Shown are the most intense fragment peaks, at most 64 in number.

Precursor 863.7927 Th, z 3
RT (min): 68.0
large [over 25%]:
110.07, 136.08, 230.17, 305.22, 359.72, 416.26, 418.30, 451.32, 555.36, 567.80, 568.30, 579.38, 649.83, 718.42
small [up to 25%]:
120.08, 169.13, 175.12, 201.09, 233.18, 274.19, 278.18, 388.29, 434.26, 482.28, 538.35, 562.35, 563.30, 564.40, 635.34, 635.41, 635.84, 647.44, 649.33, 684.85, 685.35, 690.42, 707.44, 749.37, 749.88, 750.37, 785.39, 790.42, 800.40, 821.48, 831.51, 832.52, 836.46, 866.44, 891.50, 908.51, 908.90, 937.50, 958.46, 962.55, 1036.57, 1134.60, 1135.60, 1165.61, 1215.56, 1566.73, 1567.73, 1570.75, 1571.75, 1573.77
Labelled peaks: immonium H = 110.07 | immonium Y = 136.08 | internal AE = 201.09 | b_2++ = 278.18 | tag ion = 305.22 | b_3++ = 359.72 | b_4++ = 416.26 | b_1+ = 418.30 | y_1+ = 451.32 | b_2+ = 555.36 | y_2-NH3+ = 562.35 | b_7++ = 567.80 | b_7++ iso1 = 568.30 | y_2+ = 579.38 | b_8++ = 649.33 | b_8++ iso1 = 649.83 | b_9++ = 684.85 | y_3+ = 707.44 | b_3+ = 718.42 | b_10++ = 749.37 | y_4+ = 821.48 | b_4+ = 831.51 | y_5+ = 908.51 | b_5+ = 962.55 | b_7+ = 1134.60
Putative IDs: {"[TMTpro]-LHYIMGDYAEALSNQQK[TMTpro]": 0.99}
Modified residues: a TMTpro tag on the N-terminus and a TMTpro tag on K17
Formula: C103[13C]14H183N25[15N]4O34S
Theoretical neutral mass: 2588.3554 Da
Explained intensity: 57%
Cleavages seen: 14 of 16
Precursor neutral mass: 2588.356 Da
Order not shown by the fragments: G6-D7, A11-L12

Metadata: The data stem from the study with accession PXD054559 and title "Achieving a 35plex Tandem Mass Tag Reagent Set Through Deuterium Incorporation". Organism of origin: Homo sapiens. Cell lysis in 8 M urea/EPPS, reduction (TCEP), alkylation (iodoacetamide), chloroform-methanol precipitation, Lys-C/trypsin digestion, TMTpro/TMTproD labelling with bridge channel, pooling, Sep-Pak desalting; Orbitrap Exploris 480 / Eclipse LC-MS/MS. The sample: material: cells. Protein cleavage by trypsin. Spectra were acquired by HCD fragmentation.